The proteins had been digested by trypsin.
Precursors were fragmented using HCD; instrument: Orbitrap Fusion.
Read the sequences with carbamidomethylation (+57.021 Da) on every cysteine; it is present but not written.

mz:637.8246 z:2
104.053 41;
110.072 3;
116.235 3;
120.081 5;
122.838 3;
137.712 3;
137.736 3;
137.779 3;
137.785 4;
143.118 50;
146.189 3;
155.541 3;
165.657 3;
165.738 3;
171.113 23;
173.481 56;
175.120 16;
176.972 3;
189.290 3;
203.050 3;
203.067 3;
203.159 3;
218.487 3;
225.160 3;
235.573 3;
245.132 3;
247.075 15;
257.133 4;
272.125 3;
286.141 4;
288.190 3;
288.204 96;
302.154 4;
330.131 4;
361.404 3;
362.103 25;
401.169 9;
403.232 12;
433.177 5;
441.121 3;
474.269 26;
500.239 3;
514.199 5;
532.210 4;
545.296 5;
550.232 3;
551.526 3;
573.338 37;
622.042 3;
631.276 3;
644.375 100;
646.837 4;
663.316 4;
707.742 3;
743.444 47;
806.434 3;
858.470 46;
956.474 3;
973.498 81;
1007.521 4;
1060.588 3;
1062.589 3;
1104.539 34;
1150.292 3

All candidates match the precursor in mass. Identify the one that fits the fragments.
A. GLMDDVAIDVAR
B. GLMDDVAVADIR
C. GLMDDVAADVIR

Answer: B (GLMDDVAVADIR).

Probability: 0.99
Assigned peaks: 104.053 (imm(M)), 143.118 (a2), 171.113 (b2), 175.120 (y1), 245.132 (internal-LM), 247.075 (internal-MD), 286.141 (internal-DVA), 288.204 (y2), 302.154 (b3), 330.131 (internal-DDV), 362.103 (internal-MDD), 401.169 (internal-DDVA), 403.232 (y3), 474.269 (y4), 514.199 (b5-H2O), 532.210 (b5), 573.338 (y5), 631.276 (b6), 644.375 (y6), 743.444 (y7), 858.470 (y8), 956.474 (y9-NH3), 973.498 (y9), 1104.539 (y10)